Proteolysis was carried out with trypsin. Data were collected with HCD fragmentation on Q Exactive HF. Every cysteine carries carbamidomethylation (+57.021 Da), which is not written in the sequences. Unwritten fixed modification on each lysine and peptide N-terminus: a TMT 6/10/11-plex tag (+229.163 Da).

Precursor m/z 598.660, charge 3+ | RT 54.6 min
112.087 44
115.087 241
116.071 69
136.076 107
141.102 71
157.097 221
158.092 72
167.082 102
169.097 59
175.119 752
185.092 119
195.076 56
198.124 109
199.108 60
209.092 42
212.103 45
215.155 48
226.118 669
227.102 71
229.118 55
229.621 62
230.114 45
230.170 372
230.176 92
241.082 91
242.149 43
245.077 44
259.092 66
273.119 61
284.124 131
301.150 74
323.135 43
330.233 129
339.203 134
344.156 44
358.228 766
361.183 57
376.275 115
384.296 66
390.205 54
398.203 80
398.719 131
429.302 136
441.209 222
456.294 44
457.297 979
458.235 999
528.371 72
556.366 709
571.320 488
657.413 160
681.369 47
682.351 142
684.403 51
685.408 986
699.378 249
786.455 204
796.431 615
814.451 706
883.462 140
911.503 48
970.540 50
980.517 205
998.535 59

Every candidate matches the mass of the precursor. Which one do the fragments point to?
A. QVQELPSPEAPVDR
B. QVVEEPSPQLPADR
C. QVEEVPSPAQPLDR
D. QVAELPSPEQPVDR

QVVEEPSPQLPADR, choice B.

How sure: secure
Assigned peaks:
175.119	y1+ +R
361.183	y3+ +AD
458.235	y4+ +P
229.621	y4++
571.320	y5+ +L
699.378	y6+ +Q
796.431	y7+ +P
398.719	y7++
883.462	y8+ +S
980.517	y9+ +P
358.228	b1+ +Q
457.297	b2+ +V
556.366	b3+ +V
685.408	b4+ +E
814.451	b5+ +E
911.503	b6+ +P
998.535	b7+ +S
158.092	y1-NH3+
273.119	y2-NH3+
344.156	y3-NH3+
441.209	y4-NH3+
681.369	y6-H2O+
682.351	y6-NH3+
390.205	y7-NH3++
330.233	a1+
429.302	a2+
528.371	a3+
657.413	a4+
786.455	a5+
970.540	a7+
141.102	int PA-CO
157.097	int PS-CO
167.082	int PS-H2O
169.097	int PA
185.092	int PS
198.124	int PQ-CO
199.108	int EP-CO
209.092	int EP-H2O
226.118	int PQ
227.102	int EP
229.118	int VE
241.082	int EE-H2O
242.149	int QL
259.092	int EE
284.124	int PAD
339.203	int PQL
112.087	imm R-NH3
230.170	whole tag